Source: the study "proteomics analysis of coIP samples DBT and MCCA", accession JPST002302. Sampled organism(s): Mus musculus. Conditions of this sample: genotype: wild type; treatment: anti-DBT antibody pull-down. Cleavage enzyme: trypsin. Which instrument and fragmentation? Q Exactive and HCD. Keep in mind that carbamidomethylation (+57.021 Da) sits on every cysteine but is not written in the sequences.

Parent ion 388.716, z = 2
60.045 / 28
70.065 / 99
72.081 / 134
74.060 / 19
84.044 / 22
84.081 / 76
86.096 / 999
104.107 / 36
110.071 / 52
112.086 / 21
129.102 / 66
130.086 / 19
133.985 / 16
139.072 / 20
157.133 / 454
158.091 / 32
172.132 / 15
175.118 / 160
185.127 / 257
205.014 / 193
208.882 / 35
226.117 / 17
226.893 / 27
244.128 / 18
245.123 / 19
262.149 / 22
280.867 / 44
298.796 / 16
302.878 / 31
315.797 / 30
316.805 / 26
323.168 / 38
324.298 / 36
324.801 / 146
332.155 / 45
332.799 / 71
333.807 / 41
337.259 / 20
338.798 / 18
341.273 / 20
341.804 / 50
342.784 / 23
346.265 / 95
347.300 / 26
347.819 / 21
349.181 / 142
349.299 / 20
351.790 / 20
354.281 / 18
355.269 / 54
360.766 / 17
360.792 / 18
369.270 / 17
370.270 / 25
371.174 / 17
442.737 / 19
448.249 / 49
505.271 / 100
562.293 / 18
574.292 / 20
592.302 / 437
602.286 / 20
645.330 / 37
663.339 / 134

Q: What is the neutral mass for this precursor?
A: 775.417 Da, calculated as (m/z − 1.00728) × 2.

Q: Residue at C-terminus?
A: Arginine (R).

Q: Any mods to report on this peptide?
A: No reportable modification.

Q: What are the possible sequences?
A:
1. LASGVSSR [99%]

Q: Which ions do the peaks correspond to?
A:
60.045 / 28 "immonium S"
70.065 / 99 "n/a"
72.081 / 134 "immonium V"
74.060 / 19 "n/a"
84.044 / 22 "n/a"
84.081 / 76 "n/a"
86.096 / 999 "immonium L/I"
104.107 / 36 "n/a"
110.071 / 52 "n/a"
112.086 / 21 "immonium R-NH3"
129.102 / 66 "n/a"
130.086 / 19 "n/a"
133.985 / 16 "n/a"
139.072 / 20 "n/a"
157.133 / 454 "a2"
158.091 / 32 "y1-NH3"
172.132 / 15 "n/a"
175.118 / 160 "y1"
185.127 / 257 "b2"
205.014 / 193 "n/a"
208.882 / 35 "n/a"
226.117 / 17 "int(SGV-H2O)"
226.893 / 27 "n/a"
244.128 / 18 "int(SGV)"
245.123 / 19 "y2-NH3"
262.149 / 22 "y2"
280.867 / 44 "n/a"
298.796 / 16 "n/a"
302.878 / 31 "n/a"
315.797 / 30 "n/a"
316.805 / 26 "n/a"
323.168 / 38 "y7-H2O(2+)"
324.298 / 36 "n/a"
324.801 / 146 "n/a"
332.155 / 45 "y3-NH3"
332.799 / 71 "n/a"
333.807 / 41 "n/a"
337.259 / 20 "n/a"
338.798 / 18 "n/a"
341.273 / 20 "n/a"
341.804 / 50 "n/a"
342.784 / 23 "n/a"
346.265 / 95 "n/a"
347.300 / 26 "n/a"
347.819 / 21 "n/a"
349.181 / 142 "y3"
349.299 / 20 "n/a"
351.790 / 20 "n/a"
354.281 / 18 "n/a"
355.269 / 54 "n/a"
360.766 / 17 "n/a"
360.792 / 18 "n/a"
369.270 / 17 "n/a"
370.270 / 25 "n/a"
371.174 / 17 "n/a"
442.737 / 19 "n/a"
448.249 / 49 "y4"
505.271 / 100 "y5"
562.293 / 18 "n/a"
574.292 / 20 "y6-H2O"
592.302 / 437 "y6"
602.286 / 20 "n/a"
645.330 / 37 "y7-H2O"
663.339 / 134 "y7"

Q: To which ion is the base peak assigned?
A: You are looking at immonium L/I at m/z 86.096, which corresponds to the immonium ion of leucine or isoleucine.

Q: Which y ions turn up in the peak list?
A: y1, y2, y3, y4, y5, y6 and y7.